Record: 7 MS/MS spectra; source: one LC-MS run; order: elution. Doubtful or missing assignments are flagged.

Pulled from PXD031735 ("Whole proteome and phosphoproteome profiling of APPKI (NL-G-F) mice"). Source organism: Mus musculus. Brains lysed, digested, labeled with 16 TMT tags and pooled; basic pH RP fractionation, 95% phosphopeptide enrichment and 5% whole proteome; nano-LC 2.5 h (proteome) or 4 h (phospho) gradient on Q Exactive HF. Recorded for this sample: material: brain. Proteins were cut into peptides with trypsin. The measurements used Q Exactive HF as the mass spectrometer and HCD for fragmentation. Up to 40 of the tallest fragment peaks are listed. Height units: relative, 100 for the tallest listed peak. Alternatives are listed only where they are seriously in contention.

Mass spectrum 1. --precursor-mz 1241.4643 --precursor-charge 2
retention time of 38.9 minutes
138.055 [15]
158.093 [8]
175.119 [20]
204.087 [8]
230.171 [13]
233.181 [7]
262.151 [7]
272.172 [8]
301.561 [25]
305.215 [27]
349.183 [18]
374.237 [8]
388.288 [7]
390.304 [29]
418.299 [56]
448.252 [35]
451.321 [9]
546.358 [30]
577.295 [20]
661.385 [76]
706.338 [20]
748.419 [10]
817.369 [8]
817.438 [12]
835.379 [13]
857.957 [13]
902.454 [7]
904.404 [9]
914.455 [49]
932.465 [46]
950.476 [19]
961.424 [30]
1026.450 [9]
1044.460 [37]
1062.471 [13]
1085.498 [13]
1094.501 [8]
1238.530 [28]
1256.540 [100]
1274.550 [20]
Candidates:
1. (tmtpro)-LQDSS(ph)DPDT(ph)GS(ph)EEEVSSR (possible, 40%)
2. another sequence or form (possible, 60%)
Fragment ions: [(158.093, "y1-NH3+"), (175.119, "y1+"), (262.151, "y2+"), (305.215, "whole tag"), (349.183, "y3+"), (390.304, "a1+"), (418.299, "b1+"), (448.252, "y4+"), (546.358, "b2+"), (577.295, "y5+"), (661.385, "b3+"), (706.338, "y6+"), (748.419, "b4+"), (817.369, "y7-H2O+"), (817.438, "b5-H3PO4+"), (835.379, "y7+"), (904.404, "y8-H3PO4+"), (932.465, "b6-H3PO4+"), (961.424, "y9-H3PO4+")]

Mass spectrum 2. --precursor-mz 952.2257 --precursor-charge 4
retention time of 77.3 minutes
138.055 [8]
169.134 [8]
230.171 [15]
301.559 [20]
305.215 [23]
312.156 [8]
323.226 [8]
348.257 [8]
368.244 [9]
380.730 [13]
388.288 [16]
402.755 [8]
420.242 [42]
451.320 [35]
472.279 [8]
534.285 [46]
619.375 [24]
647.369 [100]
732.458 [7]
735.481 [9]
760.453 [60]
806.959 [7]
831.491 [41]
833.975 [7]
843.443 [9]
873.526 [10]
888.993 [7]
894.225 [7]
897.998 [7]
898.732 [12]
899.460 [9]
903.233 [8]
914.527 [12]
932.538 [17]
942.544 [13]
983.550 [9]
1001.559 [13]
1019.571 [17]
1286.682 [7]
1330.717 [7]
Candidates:
1. (tmtpro)-DNIIATSPVDS(ph)NHQQATLLSHTSSS(ph)QRK(tmtpro) isolated at M+2 (unlikely, 15%)
2. (tmtpro)-DNIIATSPVDSNHQQATLLS(ph)HTSSS(ph)QRK(tmtpro) isolated at M+2 (unlikely, 15%)
3. (tmtpro)-DNIIATSPVDSNHQQATLLSHTSS(ph)S(ph)QRK(tmtpro) isolated at M+2 (unlikely, 15%)
4. (tmtpro)-DNIIATSPVDSNHQQAT(ph)LLSHTSSS(ph)QRK(tmtpro) isolated at M+2 (unlikely, 10%)
5. another sequence or form (possible, 45%)
Fragment ions, assuming the first: [(305.215, "whole tag"), (312.156, "internal PVD"), (368.244, "y3++"), (402.755, "y4-H3PO4++"), (420.242, "b1+"), (451.320, "y1+"), (534.285, "b2+"), (619.375, "a3+"), (647.369, "b3+"), (732.458, "a4+"), (735.481, "y3+"), (760.453, "b4+"), (831.491, "b5+"), (914.527, "b6-H2O+"), (932.538, "b6+"), (1001.559, "b7-H2O+"), (1019.571, "b7+"), (1330.717, "b10+")]

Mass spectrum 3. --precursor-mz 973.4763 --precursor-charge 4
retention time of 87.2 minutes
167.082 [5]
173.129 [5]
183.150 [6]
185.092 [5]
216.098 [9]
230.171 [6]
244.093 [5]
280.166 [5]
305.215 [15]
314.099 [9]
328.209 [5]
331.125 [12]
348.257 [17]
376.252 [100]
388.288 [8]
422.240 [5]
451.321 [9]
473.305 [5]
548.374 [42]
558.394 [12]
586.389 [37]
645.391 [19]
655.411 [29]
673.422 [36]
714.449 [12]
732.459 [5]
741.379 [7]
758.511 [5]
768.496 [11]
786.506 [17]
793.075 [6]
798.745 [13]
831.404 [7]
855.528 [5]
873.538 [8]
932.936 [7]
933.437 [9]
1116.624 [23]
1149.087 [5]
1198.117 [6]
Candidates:
1. [+304.2071]-APISLSQDPS[+79.9663]PPLNGSTTSC[+58.0055]GPDRRT[+79.9663]PSPK[+304.2071] isolated at M+1 (unlikely, 25%)
2. [+304.2071]-APISLSQDPS[+79.9663]PPLNGSTTSC[+58.0055]GPDRRTPS[+79.9663]PK[+304.2071] isolated at M+1 (unlikely, 10%)
3. [+304.2071]-APISLSQDPS[+79.9663]PPLNGS[+79.9663]TTSC[+58.0055]GPDRRTPSPK[+304.2071] isolated at M+1 (unlikely, 5%)
4. [+304.2071]-APISLSQDPSPPLNGSTTSC[+58.0055]GPDRRT[+79.9663]PS[+79.9663]PK[+304.2071] isolated at M+1 (unlikely, 5%)
5. another sequence or form (possible, 55%)
Fragment ions, assuming the first: [(167.082, "internal PS-H2O"), (185.092, "internal PS"), (216.098, "internal SQ"), (244.093, "internal QD"), (305.215, "whole tag"), (331.125, "internal SQD"), (348.257, "a1+"), (376.252, "b1+"), (422.240, "internal PPLN"), (451.321, "y1+"), (473.305, "b2+"), (548.374, "y2+"), (558.394, "a3+"), (586.389, "b3+"), (655.411, "b4-H2O+"), (673.422, "b4+"), (714.449, "y4-H2O+"), (732.459, "y4+"), (758.511, "a5+"), (768.496, "b5-H2O+"), (786.506, "b5+"), (855.528, "b6-H2O+"), (873.538, "b6+"), (1116.624, "b8+")]

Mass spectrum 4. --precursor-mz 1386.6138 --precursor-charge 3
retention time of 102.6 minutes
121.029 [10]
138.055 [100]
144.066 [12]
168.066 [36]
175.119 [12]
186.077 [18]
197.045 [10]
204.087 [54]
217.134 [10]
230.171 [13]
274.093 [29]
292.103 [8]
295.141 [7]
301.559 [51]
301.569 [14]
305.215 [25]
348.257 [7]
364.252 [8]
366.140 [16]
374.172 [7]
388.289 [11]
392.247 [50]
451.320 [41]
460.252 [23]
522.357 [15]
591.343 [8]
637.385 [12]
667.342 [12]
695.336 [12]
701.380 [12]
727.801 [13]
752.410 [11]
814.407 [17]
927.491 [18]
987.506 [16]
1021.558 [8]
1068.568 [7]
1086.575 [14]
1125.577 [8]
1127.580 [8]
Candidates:
1. (tmtpro)-GQTYATEWSDDESGNPFGGNEAN(deam)GGANPFEDDAK(tmtpro) isolated at M+1 (unlikely, 35%)
2. (tmtpro)-GQTYATEWSDDESGNPFGGN(deam)EANGGANPFEDDAK(tmtpro) isolated at M+1 (unlikely, 10%)
3. (tmtpro)-GQTYATEWSDDESGN(deam)PFGGNEANGGANPFEDDAK(tmtpro) isolated at M+1 (unlikely, 5%)
4. another sequence or form (possible, 50%)
Fragment ions, assuming the first: [(305.215, "whole tag"), (451.320, "y1+"), (522.357, "y2+"), (591.343, "b3+"), (637.385, "y3+"), (752.410, "y4+"), (1125.577, "y7+")]

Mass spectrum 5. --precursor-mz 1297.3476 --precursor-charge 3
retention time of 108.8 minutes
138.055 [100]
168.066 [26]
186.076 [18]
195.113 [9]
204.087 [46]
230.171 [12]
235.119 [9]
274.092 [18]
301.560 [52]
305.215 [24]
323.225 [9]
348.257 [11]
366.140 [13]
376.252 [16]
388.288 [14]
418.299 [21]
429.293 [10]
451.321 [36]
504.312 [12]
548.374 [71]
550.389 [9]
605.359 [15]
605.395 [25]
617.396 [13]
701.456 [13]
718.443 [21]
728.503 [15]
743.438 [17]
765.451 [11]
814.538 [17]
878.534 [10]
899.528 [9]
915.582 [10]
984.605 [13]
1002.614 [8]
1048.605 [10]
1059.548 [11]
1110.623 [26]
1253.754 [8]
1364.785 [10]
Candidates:
1. (tmtpro)-LM(ox)SLLTSPHQPPPPPPASASPSAVPNGPQS(ph)PK(tmtpro) isolated at M+1 (probable, 90%)
Bonds covered: 5 of 31
Source protein: Formin-binding protein 1 (Fnbp1, Q80TY0)
Residues: 329-360
Fragment ions: [(305.215, "whole tag"), (418.299, "b1+"), (451.321, "y1+"), (548.374, "y2+"), (617.396, "y3-H3PO4+"), (701.456, "b4-CH4SO+"), (765.451, "b4+"), (814.538, "b5-CH4SO+"), (878.534, "b5+"), (899.528, "y6-H3PO4+"), (915.582, "b6-CH4SO+"), (1002.614, "b7-CH4SO+"), (1048.605, "b7-H2O+"), (1110.623, "y8-H3PO4+"), (1364.785, "b10-CH4SO+")]

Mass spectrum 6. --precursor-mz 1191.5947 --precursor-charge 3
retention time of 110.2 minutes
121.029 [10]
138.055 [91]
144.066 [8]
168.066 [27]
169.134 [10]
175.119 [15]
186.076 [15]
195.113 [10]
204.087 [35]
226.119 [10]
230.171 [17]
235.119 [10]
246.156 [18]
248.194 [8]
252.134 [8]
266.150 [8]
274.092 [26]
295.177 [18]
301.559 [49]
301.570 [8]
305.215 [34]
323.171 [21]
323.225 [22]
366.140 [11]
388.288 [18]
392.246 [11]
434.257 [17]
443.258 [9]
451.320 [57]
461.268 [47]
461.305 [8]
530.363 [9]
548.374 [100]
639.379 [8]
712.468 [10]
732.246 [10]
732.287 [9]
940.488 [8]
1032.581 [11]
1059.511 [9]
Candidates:
1. [+304.2071]-SS[+79.9663]PVC[+58.0055]STAPVETEPK[+304.2071]LS[+79.9663]PSWNPK[+304.2071] isolated at M+1 (unlikely, 35%)
2. [+304.2071]-SS[+79.9663]PVC[+58.0055]S[+79.9663]TAPVETEPK[+304.2071]LSPSWNPK[+304.2071] isolated at M+1 (unlikely, 10%)
3. [+304.2071]-SS[+79.9663]PVC[+58.0055]STAPVET[+79.9663]EPK[+304.2071]LSPSWNPK[+304.2071] isolated at M+1 (unlikely, 5%)
4. another sequence or form (possible, 50%)
Fragment ions, assuming the first: [(305.215, "whole tag"), (392.246, "b1+"), (451.320, "y1+"), (461.268, "b2-H3PO4+"), (530.363, "y2-H2O+"), (548.374, "y2+"), (1032.581, "y6+")]

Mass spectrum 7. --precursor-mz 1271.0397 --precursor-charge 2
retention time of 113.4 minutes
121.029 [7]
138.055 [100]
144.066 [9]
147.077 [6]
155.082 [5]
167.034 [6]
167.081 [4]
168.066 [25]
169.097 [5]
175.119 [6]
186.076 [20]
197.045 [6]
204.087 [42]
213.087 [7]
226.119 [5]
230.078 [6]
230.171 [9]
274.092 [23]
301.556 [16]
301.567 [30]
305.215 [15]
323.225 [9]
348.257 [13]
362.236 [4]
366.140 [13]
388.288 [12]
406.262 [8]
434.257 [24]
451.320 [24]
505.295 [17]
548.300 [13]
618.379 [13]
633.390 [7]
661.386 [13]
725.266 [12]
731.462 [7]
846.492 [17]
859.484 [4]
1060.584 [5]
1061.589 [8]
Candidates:
1. (tmtpro)-EALLDVDS(ph)S(ph)PEGSGTEDNLQ isolated at M+1 (unlikely, 30%)
2. (tmtpro)-EALLDVDSS(ph)PEGS(ph)GTEDNLQ isolated at M+1 (unlikely, 25%)
3. (tmtpro)-EALLDVDSS(ph)PEGSGT(ph)EDNLQ isolated at M+1 (unlikely, 20%)
4. (tmtpro)-EALLDVDS(ph)SPEGS(ph)GTEDNLQ isolated at M+1 (unlikely, 5%)
5. another sequence or form (unlikely, 20%)
Source protein: High affinity choline transporter 1 (Slc5a7, Q8BGY9)
Residues: 561-580
Fragment ions, assuming the first: [(147.077, "y1+"), (305.215, "whole tag"), (406.262, "a1+"), (434.257, "b1+"), (505.295, "b2+"), (618.379, "b3+"), (731.462, "b4+"), (846.492, "b5+"), (1060.584, "b7+"), (1061.589, "b7+ iso1")]